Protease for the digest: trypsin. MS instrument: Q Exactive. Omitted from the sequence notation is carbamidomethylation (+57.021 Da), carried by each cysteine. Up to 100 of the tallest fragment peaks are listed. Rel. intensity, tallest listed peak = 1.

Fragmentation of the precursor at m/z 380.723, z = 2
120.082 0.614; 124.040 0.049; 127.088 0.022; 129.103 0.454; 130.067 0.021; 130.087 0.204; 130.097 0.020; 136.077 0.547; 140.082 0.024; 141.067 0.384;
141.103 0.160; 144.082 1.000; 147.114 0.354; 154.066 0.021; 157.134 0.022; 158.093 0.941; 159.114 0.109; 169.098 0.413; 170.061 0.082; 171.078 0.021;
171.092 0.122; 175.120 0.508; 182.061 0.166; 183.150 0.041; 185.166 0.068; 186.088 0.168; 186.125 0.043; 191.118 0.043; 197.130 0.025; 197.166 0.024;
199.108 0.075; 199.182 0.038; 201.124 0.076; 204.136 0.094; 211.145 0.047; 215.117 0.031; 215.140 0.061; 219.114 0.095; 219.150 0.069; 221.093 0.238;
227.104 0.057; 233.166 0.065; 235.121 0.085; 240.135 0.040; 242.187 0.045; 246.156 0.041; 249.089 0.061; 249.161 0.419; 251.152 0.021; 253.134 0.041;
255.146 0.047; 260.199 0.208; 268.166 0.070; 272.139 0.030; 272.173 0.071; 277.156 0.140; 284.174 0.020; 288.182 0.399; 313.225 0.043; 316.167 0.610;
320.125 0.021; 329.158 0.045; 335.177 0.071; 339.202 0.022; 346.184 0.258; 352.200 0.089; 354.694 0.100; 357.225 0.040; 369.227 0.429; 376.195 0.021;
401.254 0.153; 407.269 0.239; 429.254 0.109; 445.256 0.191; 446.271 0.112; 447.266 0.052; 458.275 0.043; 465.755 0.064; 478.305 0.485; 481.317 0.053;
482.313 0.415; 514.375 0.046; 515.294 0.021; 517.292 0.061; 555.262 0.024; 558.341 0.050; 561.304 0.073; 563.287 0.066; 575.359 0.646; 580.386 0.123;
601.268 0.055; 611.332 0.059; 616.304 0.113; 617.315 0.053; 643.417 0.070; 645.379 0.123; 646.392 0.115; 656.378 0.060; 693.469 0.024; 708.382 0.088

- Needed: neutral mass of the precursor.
  First m/z − 1.00728, then × 2: 759.431 Da.

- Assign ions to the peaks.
  y1 +K = 147.114, y2 +L = 260.199, y3 +F = 407.269, y4 +A = 478.305, y5 +P = 575.359, y5^2 = 288.182, y6 +A = 646.392, b2 +NA = 186.088, y1-18 = 129.103, y1-17 = 130.087, y2-18 = 242.187, y5-17 = 558.341, a2 = 158.093, a3 = 255.146, int. APA = 240.135, int. PAF = 316.167, int. PAFL = 429.254, immonium F = 120.082

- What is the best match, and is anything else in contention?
  NAPAFLK (0.99)

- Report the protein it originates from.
  L-gulonolactone oxidase 2 (GULLO2, Q6NQ66), residues 508 to 514; it is shared, with other genes numbering 5.

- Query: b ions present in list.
  b2.

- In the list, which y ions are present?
  y1, y2, y3, y4, y5 and y6.